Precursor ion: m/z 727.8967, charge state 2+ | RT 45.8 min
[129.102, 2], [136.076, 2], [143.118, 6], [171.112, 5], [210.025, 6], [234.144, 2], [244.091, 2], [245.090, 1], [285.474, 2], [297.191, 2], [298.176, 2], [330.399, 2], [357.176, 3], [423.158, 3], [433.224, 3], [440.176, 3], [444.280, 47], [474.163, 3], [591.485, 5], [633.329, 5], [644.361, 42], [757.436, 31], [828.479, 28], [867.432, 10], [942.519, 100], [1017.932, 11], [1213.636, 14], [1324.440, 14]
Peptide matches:
1. GLADGVNALAEPLSK, confident, 99%
Elemental formula: C63H107N17O22
Monoisotopic mass: 1453.7777 Da
Precursor mass error: +0.8 ppm
Share of listed intensity explained: 80%
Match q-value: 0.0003
From protein: Conserved secreted lipoprotein (CMN_02144, A0AAI8ZJG6)
Protein positions: 382-396
Precursor neutral mass: 1453.779 Da
Stretches of unproven order: G1-L2, G5-V6, A10-E11, P12-L13, S14-K15
Peak identities:
- y2, 234.14
- y4, 444.28
- y6, 644.36
- y7, 757.44
- y8, 828.48
- y9, 942.52
- y12, 1213.64
- b2, 171.11
- b4, 357.18
- y1-H2O, 129.10
- a2, 143.12
- internal-ADG, 244.09
- internal-PLS, 298.18

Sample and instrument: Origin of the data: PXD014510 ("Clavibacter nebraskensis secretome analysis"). Sampled organism(s): Clavibacter nebraskensis NCPPB 2581. Secretomes of a highly aggressive and a weakly aggressive Clavibacter nebraskensis strain were compared after growth in host (corn) and non-host (tomato) xylem sap. The design crosses two strains with two xylem sap media, with biological replicates, analysed by bottom-up proteomics. Sample details: material: bacterial secretome; strain: DOAB232 (weakly aggressive); medium: tomato xylem sap (non-host). Protein cleavage by trypsin. Instrument of acquisition: Q Exactive.